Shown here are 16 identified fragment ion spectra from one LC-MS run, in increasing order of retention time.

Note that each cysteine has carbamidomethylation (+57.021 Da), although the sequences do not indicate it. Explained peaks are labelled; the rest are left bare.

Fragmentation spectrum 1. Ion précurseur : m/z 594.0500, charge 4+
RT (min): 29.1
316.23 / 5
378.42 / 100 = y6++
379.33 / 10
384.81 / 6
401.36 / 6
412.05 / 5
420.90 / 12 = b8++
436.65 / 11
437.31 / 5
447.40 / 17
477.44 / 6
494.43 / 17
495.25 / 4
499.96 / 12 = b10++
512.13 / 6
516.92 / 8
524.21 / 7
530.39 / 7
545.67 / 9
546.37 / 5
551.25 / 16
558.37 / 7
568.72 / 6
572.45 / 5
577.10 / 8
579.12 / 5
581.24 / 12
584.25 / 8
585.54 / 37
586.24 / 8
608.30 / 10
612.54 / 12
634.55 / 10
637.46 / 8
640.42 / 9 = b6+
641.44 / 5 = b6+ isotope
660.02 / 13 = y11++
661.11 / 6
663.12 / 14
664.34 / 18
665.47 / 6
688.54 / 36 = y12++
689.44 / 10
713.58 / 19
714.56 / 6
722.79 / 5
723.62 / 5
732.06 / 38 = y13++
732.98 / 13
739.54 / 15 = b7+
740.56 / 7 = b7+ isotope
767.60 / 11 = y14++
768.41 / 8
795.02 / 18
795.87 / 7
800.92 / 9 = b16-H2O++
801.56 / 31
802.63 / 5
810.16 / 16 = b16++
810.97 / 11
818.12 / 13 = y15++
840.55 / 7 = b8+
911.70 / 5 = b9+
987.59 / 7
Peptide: KLVVEAVTASGEM[Oxidation]DGDPRPTER - probable, 90%
Share of listed intensity explained: 39% | Cleavages seen: 7 of 21 | Protein's organism: Cutibacterium granulosum | Observed mass: 2372.171 Da

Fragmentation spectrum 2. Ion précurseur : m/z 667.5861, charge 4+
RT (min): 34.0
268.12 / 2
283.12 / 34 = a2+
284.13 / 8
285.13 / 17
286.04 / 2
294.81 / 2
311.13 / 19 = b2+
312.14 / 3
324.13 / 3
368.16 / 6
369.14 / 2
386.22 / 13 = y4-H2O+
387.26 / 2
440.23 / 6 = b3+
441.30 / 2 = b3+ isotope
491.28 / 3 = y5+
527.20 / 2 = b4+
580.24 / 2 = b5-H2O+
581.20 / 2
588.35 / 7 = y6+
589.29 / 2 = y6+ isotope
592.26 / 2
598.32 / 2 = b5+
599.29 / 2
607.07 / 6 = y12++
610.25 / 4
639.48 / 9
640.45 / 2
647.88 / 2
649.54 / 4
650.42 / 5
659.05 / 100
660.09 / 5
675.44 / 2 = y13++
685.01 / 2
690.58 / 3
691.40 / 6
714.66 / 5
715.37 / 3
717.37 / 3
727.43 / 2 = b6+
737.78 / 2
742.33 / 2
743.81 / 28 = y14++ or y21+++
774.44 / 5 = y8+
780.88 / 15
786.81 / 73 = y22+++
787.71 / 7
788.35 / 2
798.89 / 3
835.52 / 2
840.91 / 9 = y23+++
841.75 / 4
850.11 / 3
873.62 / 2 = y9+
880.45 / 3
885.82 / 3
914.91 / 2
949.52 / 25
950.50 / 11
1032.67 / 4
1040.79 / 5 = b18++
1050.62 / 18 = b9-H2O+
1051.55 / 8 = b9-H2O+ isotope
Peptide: FYESAEIVELHHPNKVDAPSGTAR - confident, 99%
Share of listed intensity explained: 46% | Cleavages seen: 12 of 23 | Protein's organism: Cutibacterium granulosum | Observed mass: 2666.315 Da

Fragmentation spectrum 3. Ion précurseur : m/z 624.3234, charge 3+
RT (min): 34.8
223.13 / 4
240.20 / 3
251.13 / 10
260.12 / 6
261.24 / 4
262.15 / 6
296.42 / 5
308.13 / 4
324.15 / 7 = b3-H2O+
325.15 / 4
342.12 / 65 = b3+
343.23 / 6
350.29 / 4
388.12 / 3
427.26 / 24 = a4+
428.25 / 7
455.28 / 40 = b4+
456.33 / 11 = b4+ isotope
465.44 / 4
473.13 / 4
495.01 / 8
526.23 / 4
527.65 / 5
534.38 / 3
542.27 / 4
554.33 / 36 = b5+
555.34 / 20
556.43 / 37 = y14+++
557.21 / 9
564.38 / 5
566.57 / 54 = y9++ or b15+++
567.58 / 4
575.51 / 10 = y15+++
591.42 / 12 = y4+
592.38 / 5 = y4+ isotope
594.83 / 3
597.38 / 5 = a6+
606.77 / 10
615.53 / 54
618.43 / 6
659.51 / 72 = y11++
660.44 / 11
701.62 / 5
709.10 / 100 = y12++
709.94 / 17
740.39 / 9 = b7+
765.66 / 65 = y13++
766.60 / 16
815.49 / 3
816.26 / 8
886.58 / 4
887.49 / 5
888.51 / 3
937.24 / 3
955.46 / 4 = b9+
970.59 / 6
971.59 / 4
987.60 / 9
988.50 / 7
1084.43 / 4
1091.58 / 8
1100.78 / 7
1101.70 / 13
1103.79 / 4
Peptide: FGHLVADTNPVEYRPR - probable, 90%
Share of listed intensity explained: 61% | Cleavages seen: 8 of 15 | Protein's organism: Cutibacterium granulosum | Observed mass: 1869.948 Da

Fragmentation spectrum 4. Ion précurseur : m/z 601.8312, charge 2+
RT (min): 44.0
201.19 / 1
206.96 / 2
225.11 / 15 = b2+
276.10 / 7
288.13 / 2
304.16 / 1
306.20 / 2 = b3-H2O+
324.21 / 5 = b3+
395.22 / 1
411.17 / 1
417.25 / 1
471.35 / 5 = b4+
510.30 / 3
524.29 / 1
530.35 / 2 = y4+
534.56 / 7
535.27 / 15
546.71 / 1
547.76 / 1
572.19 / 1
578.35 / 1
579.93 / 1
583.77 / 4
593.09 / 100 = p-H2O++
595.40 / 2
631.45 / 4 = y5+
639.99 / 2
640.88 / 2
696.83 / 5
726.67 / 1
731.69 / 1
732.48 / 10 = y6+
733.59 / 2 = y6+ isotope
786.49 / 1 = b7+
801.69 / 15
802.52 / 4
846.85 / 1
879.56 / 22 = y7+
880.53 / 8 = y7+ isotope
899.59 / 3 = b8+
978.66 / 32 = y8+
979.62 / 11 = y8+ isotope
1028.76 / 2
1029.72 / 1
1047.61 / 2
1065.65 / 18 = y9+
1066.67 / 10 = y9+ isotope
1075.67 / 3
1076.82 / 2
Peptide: HSVFTTLLER - confident, 99%
Share of listed intensity explained: 72% | Cleavages seen: 8 of 9 | Protein's organism: Cutibacterium granulosum | Observed mass: 1201.648 Da

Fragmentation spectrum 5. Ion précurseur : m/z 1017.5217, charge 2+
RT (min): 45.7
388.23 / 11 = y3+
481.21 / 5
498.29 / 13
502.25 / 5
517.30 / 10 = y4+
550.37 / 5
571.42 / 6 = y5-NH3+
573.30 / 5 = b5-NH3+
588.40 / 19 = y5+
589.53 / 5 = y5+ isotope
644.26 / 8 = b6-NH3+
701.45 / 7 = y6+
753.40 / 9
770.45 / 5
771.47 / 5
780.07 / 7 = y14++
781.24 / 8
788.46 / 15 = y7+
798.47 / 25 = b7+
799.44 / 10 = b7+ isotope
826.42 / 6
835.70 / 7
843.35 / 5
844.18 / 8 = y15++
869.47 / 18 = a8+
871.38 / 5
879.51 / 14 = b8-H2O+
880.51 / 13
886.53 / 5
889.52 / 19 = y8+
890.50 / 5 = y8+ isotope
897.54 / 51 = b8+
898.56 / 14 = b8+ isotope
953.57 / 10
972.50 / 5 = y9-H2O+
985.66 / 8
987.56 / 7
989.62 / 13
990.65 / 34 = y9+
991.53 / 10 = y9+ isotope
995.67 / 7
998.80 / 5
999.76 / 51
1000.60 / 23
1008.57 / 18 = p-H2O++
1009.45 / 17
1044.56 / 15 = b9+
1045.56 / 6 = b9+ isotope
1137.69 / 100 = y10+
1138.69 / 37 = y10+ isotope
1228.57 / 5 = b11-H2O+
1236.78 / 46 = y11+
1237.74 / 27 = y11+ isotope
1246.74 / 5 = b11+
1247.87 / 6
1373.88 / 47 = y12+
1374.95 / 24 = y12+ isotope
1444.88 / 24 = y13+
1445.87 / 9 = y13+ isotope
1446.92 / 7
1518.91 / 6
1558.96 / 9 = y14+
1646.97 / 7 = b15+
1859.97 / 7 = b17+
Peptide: YLAQNAHVFTTSIAENVR - confident, 99%
Share of listed intensity explained: 73% | Cleavages seen: 14 of 17 | Observed mass: 2033.029 Da

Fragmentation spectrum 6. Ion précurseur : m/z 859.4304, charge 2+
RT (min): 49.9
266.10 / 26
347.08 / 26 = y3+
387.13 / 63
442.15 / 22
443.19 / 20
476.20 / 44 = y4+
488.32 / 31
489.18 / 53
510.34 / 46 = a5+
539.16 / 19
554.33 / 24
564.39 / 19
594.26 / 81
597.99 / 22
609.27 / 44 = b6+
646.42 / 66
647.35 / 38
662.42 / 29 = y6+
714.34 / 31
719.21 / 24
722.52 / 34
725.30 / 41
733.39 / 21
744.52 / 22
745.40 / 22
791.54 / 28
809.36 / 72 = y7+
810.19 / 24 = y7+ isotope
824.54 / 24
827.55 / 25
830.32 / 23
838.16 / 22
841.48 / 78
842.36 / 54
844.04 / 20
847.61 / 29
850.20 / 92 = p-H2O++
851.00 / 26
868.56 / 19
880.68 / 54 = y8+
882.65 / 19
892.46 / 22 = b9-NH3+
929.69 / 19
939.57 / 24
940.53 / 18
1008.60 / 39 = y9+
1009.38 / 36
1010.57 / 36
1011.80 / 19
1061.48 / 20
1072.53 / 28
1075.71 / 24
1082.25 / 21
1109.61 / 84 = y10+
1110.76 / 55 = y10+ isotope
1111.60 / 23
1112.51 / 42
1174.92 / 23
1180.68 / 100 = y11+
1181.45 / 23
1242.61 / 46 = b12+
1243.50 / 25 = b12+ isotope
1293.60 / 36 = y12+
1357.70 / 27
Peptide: YGFGIATQAM[Oxidation]SVEVTK - confident, 99%
Share of listed intensity explained: 37% | Cleavages seen: 9 of 15 | Observed mass: 1716.846 Da

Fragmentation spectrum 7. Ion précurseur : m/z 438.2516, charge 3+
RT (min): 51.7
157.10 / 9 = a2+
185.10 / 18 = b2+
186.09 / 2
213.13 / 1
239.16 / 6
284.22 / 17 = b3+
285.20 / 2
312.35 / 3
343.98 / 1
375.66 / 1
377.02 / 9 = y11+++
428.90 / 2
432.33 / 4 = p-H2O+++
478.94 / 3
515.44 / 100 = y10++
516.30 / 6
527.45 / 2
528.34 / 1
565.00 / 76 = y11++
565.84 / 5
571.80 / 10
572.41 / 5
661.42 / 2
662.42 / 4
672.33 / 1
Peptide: AIVPAVVAHLEGH - probable, 90%
Share of listed intensity explained: 81% | Cleavages seen: 2 of 12 | Observed mass: 1311.733 Da

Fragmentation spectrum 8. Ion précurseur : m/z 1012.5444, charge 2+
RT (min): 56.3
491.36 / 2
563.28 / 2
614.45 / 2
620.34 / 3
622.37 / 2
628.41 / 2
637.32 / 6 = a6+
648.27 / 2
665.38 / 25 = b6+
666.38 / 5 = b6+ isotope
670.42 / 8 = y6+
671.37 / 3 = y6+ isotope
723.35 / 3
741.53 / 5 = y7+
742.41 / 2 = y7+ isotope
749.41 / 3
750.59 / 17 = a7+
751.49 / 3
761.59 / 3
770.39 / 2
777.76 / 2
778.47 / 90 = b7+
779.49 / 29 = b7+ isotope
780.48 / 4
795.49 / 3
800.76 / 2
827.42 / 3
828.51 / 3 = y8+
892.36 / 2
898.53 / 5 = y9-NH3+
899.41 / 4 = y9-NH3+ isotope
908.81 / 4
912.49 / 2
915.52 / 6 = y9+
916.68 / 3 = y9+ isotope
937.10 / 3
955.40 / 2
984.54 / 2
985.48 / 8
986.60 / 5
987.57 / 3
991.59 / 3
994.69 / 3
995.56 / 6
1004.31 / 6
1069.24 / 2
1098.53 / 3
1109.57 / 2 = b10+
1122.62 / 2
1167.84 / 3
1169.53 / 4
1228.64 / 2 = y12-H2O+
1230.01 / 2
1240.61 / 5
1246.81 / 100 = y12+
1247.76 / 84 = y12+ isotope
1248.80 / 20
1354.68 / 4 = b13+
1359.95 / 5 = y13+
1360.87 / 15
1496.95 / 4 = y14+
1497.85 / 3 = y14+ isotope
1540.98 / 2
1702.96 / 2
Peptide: GVEIEHIPYASSAPLTALR - probable, 90%
Share of listed intensity explained: 73% | Cleavages seen: 7 of 18 | Protein's organism: Cutibacterium granulosum | Observed mass: 2023.074 Da

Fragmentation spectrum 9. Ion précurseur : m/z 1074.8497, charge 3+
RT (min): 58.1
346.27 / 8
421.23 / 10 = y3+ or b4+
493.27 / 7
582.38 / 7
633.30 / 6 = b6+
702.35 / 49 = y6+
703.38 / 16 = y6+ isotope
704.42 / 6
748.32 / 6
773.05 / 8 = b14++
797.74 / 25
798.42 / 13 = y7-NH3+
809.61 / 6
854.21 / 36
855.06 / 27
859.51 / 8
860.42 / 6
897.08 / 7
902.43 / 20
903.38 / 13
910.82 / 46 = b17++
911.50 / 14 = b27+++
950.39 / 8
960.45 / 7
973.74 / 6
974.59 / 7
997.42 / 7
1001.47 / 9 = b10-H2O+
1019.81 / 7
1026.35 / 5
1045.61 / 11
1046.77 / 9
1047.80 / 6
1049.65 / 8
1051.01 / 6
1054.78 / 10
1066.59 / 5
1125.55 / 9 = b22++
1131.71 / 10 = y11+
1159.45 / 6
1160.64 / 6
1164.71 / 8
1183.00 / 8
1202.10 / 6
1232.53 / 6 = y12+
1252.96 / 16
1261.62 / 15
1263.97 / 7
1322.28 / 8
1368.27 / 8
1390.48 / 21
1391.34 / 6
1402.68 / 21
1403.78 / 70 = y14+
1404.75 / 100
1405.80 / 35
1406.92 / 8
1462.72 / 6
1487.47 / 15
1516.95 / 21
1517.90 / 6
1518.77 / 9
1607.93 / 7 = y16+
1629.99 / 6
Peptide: HLGLPDSVTVCHDIAGM[Oxidation]GNTSAASIPIAMDR - probable, 90%
Share of listed intensity explained: 30% | Cleavages seen: 9 of 30 | Observed mass: 3221.527 Da

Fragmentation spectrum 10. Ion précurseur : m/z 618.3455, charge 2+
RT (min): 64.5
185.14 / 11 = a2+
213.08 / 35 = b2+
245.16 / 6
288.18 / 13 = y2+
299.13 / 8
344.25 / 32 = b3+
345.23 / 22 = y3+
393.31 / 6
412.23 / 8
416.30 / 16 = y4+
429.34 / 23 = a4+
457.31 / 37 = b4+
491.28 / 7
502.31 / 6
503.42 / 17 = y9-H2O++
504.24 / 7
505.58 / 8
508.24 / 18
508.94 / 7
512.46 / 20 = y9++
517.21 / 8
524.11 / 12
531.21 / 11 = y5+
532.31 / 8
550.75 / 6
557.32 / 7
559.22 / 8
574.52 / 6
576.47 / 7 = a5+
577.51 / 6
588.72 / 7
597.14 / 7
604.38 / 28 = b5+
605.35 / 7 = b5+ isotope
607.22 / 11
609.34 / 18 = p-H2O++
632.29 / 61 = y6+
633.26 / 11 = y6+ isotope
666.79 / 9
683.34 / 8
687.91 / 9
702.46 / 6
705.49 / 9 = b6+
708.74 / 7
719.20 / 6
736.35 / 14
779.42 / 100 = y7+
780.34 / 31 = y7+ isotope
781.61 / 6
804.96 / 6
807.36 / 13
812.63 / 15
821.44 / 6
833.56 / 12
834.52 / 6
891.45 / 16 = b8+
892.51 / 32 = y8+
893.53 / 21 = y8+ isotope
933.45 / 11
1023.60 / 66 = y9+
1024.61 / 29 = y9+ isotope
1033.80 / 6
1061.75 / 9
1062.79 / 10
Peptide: LVMLFTDAGIR - confident, 99%
Share of listed intensity explained: 68% | Cleavages seen: 8 of 10 | Protein's organism: Cutibacterium granulosum | Observed mass: 1234.676 Da

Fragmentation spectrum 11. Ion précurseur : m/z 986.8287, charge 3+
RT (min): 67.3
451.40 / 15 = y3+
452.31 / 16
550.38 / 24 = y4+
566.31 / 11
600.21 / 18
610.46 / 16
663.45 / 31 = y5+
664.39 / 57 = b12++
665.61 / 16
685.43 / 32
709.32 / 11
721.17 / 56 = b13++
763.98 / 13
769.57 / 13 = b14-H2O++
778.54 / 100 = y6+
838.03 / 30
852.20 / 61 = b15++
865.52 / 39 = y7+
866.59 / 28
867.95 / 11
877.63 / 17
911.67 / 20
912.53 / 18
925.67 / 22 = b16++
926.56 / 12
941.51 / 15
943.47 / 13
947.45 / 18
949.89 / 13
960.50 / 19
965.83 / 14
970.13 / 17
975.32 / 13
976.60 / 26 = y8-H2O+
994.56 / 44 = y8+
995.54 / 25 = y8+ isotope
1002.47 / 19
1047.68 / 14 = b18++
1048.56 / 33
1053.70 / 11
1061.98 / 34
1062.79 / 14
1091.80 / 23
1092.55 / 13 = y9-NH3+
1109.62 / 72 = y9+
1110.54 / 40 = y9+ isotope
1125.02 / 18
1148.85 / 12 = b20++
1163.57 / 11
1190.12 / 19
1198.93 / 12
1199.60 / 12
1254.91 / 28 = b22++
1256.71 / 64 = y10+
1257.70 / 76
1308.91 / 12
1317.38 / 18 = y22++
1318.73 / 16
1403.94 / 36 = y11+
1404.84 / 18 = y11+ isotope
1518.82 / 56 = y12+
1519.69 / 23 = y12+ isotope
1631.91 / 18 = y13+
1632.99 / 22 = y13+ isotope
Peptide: IVLNAAHEVNHEIDFFDESDLVLYR - confident, 99%
Share of listed intensity explained: 57% | Cleavages seen: 12 of 24 | Protein's organism: Cutibacterium granulosum | Observed mass: 2957.464 Da

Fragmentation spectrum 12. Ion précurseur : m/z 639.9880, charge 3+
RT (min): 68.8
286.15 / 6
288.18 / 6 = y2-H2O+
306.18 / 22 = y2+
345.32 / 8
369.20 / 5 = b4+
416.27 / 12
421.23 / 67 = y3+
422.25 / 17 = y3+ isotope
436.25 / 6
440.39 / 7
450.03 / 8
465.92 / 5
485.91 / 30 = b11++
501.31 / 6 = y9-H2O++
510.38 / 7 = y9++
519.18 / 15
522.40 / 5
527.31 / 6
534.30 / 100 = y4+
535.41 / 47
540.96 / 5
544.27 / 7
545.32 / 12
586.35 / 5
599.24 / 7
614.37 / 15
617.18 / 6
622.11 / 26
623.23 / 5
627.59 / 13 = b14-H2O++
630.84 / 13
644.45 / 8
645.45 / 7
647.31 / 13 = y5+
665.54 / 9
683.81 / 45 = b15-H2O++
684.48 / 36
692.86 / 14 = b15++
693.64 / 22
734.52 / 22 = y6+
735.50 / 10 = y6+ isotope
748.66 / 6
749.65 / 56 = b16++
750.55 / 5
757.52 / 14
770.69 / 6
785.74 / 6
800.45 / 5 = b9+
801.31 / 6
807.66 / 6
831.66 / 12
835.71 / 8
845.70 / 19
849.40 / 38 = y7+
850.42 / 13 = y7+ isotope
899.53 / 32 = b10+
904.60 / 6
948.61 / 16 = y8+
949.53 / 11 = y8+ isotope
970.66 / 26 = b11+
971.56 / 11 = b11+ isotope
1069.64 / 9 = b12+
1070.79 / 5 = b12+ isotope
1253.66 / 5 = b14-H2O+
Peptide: VPGDVGM[Oxidation]AGVAVDSILDMR - confident, 99%
Share of listed intensity explained: 60% | Cleavages seen: 10 of 18 | Protein's organism: Cutibacterium granulosum | Observed mass: 1916.942 Da

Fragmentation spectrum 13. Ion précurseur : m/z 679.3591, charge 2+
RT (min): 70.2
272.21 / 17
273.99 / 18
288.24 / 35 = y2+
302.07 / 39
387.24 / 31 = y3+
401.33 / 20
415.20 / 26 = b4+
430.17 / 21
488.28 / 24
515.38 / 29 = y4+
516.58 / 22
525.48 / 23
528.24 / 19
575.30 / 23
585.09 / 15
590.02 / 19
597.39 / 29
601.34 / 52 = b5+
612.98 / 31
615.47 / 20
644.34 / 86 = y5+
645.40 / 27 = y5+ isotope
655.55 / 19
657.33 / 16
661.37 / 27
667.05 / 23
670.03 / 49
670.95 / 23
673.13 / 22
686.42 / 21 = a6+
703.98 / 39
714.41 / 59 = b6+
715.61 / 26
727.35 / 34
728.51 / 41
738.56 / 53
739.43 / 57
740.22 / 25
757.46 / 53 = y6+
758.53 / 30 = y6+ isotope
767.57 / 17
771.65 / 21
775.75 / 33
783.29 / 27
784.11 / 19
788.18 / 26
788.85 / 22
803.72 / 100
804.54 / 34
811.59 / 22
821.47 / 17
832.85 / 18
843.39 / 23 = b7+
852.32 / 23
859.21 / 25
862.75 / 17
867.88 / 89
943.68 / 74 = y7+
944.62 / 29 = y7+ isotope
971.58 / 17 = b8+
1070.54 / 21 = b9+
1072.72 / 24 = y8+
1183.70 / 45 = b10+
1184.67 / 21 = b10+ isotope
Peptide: ADVEWIEQVLR - confident, 99%
Share of listed intensity explained: 35% | Cleavages seen: 8 of 10 | Protein's organism: Cutibacterium granulosum | Observed mass: 1356.704 Da

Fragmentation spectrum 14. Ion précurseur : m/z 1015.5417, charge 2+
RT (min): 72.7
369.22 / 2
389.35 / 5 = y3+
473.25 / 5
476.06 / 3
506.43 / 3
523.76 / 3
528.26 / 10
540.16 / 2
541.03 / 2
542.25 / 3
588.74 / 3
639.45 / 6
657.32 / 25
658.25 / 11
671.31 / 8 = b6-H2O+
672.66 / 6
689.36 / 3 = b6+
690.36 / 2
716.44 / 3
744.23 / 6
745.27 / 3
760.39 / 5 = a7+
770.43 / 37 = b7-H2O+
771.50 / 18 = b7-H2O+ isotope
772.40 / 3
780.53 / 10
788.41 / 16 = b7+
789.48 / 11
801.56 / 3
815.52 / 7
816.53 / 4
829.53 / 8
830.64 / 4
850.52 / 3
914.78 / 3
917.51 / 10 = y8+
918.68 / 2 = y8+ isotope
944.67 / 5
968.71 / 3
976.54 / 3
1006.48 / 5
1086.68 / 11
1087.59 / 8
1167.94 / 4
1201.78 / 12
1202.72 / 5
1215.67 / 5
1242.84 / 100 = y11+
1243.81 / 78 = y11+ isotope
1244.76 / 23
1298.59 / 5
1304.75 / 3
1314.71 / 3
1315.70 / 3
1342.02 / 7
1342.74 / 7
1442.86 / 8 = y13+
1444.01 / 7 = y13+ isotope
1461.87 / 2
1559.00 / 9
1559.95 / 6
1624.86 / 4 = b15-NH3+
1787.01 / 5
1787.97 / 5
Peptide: MDVEITVPEVSQSLILTR - probable, 90%
Share of listed intensity explained: 51% | Cleavages seen: 5 of 17 | Protein's organism: Cutibacterium granulosum | Observed mass: 2029.069 Da

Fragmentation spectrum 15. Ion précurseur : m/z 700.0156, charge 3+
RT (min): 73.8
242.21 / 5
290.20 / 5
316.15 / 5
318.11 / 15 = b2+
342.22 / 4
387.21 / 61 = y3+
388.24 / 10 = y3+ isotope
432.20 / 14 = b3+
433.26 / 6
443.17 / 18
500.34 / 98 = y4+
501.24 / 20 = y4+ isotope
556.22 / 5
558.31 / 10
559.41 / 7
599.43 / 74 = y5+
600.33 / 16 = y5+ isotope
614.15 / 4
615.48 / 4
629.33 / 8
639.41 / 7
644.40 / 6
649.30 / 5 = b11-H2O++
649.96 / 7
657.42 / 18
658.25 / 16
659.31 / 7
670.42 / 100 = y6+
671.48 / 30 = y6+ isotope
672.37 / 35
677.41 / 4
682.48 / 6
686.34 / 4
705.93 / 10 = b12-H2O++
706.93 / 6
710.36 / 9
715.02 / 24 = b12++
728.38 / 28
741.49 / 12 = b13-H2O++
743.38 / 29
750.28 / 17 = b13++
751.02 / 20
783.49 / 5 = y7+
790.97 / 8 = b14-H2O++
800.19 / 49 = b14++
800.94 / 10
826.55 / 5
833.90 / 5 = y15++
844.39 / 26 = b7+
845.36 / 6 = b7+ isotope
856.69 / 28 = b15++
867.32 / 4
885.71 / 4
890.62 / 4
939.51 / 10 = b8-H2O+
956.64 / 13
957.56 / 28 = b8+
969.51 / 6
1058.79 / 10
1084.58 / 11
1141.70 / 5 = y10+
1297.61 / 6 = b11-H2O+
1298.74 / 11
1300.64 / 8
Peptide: MWNPEGELQETLAVIPDR - confident, 99%
Share of listed intensity explained: 65% | Cleavages seen: 9 of 17 | Protein's organism: Cutibacterium granulosum | Observed mass: 2097.025 Da

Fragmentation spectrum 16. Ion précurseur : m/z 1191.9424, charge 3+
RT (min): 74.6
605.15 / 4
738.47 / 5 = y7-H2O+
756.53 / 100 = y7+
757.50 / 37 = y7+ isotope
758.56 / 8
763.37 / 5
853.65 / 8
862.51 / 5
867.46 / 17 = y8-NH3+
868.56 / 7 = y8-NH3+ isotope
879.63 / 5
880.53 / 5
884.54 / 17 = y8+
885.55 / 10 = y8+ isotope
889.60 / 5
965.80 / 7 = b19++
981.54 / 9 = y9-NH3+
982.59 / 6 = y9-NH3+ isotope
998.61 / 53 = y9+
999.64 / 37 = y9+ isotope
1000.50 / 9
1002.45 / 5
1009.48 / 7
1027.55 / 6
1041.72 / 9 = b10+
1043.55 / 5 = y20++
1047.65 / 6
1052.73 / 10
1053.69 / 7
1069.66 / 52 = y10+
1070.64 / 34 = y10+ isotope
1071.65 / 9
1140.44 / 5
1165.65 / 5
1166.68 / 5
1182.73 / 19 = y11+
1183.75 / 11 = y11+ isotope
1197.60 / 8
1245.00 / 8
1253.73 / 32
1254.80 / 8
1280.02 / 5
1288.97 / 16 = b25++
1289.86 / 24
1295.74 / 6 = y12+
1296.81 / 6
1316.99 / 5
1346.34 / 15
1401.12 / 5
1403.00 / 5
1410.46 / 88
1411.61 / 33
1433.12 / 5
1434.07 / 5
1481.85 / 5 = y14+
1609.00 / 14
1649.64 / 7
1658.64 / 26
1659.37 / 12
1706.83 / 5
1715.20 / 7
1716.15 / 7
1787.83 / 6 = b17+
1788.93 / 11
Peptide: TAQAEQLIADGKFDEAVAAYDALLANQPNDAVLK - probable, 90%
Share of listed intensity explained: 51% | Cleavages seen: 11 of 33 | Protein's organism: Cutibacterium granulosum | Observed mass: 3572.805 Da

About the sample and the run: Sample from Cutibacterium granulosum DSM 20700. Digestion protease: trypsin. Instrument: Orbitrap Fusion Lumos; fragmentation: CID. MS2 resolution: low (0.5 m/z tolerance).